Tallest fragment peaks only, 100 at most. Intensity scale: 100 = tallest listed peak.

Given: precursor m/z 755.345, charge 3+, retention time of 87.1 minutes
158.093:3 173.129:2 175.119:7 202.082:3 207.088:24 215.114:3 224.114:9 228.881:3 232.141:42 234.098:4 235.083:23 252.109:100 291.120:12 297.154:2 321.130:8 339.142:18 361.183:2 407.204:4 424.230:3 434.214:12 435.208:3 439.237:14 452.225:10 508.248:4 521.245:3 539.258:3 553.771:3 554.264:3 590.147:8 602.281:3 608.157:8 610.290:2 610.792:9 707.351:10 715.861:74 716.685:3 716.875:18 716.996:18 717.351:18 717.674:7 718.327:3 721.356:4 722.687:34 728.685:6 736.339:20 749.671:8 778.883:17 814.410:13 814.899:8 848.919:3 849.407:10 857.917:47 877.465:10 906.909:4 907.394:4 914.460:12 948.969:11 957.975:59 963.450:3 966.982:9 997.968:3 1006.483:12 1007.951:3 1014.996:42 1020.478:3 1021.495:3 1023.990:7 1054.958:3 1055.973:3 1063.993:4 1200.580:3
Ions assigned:
175.119  y1
232.141  y2
361.183  y3
508.248  y4
721.356  y6
877.465  y7
439.237  y7²⁺
553.771  y9²⁺
610.792  y10²⁺
715.861  y12²⁺
906.909  y16²⁺
963.450  y17²⁺
1063.993  y19²⁺
252.109  b2
339.142  b3
452.225  b4
539.258  b5
610.290  b6
158.093  y1-NH3
215.114  y2-NH3
602.281  y10-NH3²⁺
707.351  y12-NH3²⁺
778.883  y14-H3PO4²⁺
857.917  y16-H3PO4²⁺
914.460  y17-H3PO4²⁺
957.975  y18-H3PO4²⁺
997.968  y18-H2O²⁺
1014.996  y19-H3PO4²⁺
234.098  b2-H2O
235.083  b2-NH3
321.130  b3-H2O
434.214  b4-H2O
521.245  b5-H2O
736.339  b8-H3PO4
1007.951  b18-H2O²⁺
224.114  a2
424.230  a4
722.687  prec-H3PO4³⁺
749.671  prec-NH3³⁺
202.082  internal-NS
Leading candidate: HNSISAGS[+79.9663]PLNNDRNVFEGR
Estimated confidence: 99%
Modifications: phosphorylation on S8
Formula: C90H143N32O35P
Theoretical neutral mass: 2263.0131 Da
Protein: Intersectin-1 (itsn-1, A0A0K3AS36)

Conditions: Organism: Caenorhabditis elegans. Experimental condition: material: whole animals, neuronal proteins labelled by TurboID; genotype: pan-neuronal pkc-1(A160E) gain of function; pan-neuronal TurboID; time: young adult; extract: streptavidin-enriched proteins, phosphopeptides. The peptides come from proteins digested with trypsin. Fragmentation: HCD; instrument: Q Exactive HF.